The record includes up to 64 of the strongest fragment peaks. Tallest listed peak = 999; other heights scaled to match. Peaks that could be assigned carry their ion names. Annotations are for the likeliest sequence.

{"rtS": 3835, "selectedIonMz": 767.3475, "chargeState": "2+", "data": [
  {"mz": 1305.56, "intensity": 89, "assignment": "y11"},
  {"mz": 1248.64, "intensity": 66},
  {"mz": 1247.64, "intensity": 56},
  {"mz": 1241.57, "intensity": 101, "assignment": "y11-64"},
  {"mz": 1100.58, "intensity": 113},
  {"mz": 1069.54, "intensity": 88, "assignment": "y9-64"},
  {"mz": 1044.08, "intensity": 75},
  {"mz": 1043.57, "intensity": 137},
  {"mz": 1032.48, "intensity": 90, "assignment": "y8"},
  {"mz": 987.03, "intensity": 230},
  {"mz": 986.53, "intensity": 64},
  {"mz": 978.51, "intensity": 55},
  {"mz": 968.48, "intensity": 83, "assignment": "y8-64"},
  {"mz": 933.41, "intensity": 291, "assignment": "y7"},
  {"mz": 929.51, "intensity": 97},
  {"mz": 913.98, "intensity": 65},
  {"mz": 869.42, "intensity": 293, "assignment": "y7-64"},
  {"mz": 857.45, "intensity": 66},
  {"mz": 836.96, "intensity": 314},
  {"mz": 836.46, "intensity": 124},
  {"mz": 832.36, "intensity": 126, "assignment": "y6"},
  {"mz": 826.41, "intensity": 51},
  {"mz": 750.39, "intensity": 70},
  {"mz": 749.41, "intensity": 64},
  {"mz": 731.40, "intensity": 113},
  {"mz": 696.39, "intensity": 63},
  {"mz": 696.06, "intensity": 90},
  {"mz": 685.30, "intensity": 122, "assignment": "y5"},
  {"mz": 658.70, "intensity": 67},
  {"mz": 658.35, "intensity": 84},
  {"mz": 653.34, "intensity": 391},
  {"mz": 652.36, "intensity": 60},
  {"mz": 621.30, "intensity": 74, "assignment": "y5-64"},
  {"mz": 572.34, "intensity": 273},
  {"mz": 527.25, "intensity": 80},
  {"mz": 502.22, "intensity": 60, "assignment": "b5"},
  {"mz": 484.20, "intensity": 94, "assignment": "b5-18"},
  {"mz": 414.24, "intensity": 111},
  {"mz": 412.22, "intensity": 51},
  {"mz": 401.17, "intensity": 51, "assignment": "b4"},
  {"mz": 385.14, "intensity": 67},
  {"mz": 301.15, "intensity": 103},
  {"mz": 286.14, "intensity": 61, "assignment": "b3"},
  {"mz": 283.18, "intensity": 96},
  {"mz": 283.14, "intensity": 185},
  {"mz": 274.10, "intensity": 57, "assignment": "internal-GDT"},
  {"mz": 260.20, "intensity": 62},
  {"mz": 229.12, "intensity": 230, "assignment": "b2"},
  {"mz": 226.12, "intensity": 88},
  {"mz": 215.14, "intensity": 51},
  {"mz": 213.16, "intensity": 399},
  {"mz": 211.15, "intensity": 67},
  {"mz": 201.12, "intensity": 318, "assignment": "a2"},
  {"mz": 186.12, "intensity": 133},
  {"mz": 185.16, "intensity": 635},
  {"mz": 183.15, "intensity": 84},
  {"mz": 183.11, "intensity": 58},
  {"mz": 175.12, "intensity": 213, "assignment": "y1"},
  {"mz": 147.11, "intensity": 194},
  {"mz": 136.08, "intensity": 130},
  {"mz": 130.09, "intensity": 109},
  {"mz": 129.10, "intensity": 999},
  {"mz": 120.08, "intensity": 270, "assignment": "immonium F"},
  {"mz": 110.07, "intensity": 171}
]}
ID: VEGDTVTFSFEM(+15.99)R
Certainty: 0.99
Runners-up: none in contention
Mods: oxidation on M12
Elemental formula: C66H100N16O24S
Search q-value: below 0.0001
From protein: HECT domain E3 ubiquitin protein ligase 4 (Hectd4, E9Q2E4)
Location: 1151-1163
Species: Mus musculus
Neutral mass: 1532.680 Da
Order taken from the database: V1-E2, S9-M12

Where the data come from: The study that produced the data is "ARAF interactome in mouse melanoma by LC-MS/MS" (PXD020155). Sample from Mus musculus. The protein sample was treated with trypsin for digestion. Tandem mass spectra were obtained on Q Exactive HF-X by means of HCD fragmentation.